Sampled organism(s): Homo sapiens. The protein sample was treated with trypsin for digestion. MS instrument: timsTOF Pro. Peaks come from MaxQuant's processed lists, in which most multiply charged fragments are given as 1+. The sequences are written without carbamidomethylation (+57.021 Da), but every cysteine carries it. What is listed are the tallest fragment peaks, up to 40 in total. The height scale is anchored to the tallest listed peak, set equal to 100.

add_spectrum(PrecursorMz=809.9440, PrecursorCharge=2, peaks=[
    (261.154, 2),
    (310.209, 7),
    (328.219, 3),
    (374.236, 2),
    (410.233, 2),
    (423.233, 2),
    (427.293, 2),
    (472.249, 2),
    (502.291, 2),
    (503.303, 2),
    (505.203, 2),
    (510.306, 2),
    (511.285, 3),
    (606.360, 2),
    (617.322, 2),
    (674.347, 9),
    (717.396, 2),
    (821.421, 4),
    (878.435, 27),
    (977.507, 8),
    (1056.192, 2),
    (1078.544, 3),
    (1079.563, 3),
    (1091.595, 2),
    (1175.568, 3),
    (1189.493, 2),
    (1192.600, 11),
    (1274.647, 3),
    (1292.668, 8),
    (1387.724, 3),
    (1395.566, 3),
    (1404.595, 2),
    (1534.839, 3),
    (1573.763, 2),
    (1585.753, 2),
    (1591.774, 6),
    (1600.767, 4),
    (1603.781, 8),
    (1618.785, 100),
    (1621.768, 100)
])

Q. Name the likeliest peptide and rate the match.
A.
- LTIVNTVGFGDQINK: near certain, 99%

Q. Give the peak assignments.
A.
- y2, 261.154
- b3-H2O, 310.209
- b3, 328.219
- y3, 374.236
- b4, 427.293
- y4, 502.291
- y5, 617.322
- y6, 674.347
- y7, 821.421
- y8, 878.435
- y9, 977.507
- y10, 1078.544
- y11-NH3, 1175.568
- y11, 1192.600
- y12-NH3, 1274.647
- y13-NH3, 1387.724

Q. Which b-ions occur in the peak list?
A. b3 and b4.